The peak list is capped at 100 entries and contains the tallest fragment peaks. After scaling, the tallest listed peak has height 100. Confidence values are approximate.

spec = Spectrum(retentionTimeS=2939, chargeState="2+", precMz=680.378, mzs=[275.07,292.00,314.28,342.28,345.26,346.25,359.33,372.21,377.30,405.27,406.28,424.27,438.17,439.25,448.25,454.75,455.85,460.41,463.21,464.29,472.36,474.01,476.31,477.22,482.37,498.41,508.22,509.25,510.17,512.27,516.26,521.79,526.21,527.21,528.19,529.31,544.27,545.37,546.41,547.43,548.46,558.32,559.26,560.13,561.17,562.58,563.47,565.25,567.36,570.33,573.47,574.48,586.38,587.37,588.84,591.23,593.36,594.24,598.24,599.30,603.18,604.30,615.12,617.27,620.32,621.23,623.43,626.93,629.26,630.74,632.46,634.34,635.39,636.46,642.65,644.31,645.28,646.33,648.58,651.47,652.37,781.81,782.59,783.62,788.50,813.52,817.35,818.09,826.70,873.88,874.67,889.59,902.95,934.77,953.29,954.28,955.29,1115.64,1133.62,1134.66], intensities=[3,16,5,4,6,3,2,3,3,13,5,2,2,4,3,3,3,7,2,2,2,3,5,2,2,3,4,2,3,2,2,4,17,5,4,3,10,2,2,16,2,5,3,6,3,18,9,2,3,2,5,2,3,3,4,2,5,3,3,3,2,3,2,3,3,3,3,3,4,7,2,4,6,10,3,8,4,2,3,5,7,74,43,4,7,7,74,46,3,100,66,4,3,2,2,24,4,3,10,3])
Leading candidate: LLDETQISTLAR
P(correct): 90%
Chemical formula: C58H102N16O21
Theoretical neutral mass: 1358.7405 Da
Intensity explained: 9%
Neutral mass: 1358.741 Da
Residues whose order the peaks leave open: D3-E4, Q6-I7, L10-R12
Annotated peaks: a3 314.28; y3 359.33; y4 460.41; a5 544.27; y5 547.43; y5 M+1 548.46; y7 788.50; b7 813.52; y8 889.59; y10-H2O 1115.64; y10 1133.62; y10 M+1 1134.66

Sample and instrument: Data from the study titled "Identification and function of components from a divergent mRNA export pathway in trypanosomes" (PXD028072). This one is from Trypanosoma cruzi Dm28c. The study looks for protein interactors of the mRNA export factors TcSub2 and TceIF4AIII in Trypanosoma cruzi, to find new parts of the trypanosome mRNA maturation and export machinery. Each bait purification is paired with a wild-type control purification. The sample: strain: Dm28c; genotype: wild type. The protease here was trypsin. Which instrument? LTQ Orbitrap XL ETD. MS2 resolution: low (0.5 m/z tolerance).